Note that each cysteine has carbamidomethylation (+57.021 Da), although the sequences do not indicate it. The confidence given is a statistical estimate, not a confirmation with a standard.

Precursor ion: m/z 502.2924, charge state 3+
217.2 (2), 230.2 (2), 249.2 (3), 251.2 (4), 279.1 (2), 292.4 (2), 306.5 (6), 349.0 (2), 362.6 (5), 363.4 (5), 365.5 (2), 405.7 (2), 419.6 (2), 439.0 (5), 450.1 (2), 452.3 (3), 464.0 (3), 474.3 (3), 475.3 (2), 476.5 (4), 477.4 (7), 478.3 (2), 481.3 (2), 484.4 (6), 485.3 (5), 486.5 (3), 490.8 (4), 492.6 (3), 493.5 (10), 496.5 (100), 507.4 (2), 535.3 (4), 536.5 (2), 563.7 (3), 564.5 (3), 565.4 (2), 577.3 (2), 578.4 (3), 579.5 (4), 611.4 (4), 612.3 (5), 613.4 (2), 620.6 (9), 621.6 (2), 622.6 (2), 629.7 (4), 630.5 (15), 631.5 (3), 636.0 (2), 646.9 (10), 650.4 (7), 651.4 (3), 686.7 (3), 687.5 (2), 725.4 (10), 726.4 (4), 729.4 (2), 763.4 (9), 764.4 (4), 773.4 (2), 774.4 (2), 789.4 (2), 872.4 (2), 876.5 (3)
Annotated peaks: 496.5: p-H2O^3+ | 725.4: b6-NH3 | 620.6: y11^2+ | 763.4: y7 | 650.4: y6 | 535.3: y5 | 764.4: y7 iso1 | 726.4: b6-NH3 iso1 | 474.3: b4-H2O | 651.4: y6 iso1 | 876.5: y8 | 507.4: y9^2+ | 536.5: y5 iso1
Sequences that fit:
- QHIIHIIDFGLAK	99%
Theoretical neutral mass: 1503.8562 Da
Mass error: -0.5 ppm

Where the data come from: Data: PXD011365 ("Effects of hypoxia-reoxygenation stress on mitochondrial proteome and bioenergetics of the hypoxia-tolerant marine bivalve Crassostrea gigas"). This one is from Magallana gigas. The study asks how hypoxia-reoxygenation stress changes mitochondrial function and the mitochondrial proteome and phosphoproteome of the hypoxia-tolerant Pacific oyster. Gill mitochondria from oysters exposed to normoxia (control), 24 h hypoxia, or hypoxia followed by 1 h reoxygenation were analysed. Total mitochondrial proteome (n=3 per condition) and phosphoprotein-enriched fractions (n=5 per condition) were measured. The sample: material: gill mitochondria; extract: phosphoprotein-enriched mitochondrial proteins. Protease for the digest: trypsin. Expect fragment mass errors of up to 0.5 m/z.